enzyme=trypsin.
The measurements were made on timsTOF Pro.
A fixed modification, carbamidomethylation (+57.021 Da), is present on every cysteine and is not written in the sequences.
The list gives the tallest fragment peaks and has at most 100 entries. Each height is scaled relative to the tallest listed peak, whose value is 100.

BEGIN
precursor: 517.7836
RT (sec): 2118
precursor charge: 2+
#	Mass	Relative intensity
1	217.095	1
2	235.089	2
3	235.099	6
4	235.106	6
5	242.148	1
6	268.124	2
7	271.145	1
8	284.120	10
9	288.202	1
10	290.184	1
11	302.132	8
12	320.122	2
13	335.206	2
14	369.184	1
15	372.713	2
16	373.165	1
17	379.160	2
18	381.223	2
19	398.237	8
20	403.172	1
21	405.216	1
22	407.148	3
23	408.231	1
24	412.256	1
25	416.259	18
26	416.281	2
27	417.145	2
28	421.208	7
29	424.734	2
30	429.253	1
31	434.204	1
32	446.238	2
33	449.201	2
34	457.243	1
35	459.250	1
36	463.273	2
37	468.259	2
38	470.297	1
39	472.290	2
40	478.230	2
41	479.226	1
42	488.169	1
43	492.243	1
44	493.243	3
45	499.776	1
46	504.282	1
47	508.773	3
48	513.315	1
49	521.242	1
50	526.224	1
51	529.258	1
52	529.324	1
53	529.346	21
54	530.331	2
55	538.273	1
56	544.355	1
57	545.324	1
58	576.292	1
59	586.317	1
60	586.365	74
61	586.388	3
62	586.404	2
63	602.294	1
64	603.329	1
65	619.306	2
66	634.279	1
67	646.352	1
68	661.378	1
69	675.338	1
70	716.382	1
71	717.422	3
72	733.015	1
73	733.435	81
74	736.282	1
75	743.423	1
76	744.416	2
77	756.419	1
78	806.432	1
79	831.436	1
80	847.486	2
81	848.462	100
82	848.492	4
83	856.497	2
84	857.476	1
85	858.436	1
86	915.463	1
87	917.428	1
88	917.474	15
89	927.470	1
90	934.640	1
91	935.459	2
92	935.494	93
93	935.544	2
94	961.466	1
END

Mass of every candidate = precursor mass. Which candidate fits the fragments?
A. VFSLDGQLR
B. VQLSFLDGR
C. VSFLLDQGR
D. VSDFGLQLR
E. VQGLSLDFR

Final answer: D, VSDFGLQLR. Ion matches (b and y): 5 for A, 2 for B, 4 for C, 11 for D and 3 for E.

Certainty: very high
Peak identities: {"int. LQ": 242.148, "b(3)-H2O": 284.120, "y(2)": 288.202, "b(3)": 302.132, "int. DFG": 320.122, "int. GLQL": 412.256, "y(3)": 416.259, "a(4)": 421.208, "y(7)(2+)": 424.734, "int. FGLQ": 446.238, "b(4)": 449.201, "y(8)-H2O(2+)": 459.250, "parent-H2O(2+)": 508.773, "y(4)": 529.346, "y(5)": 586.365, "b(6)": 619.306, "y(6)": 733.435, "y(7)-NH3": 831.436, "y(7)": 848.462, "y(8)-H2O": 917.474, "y(8)": 935.494}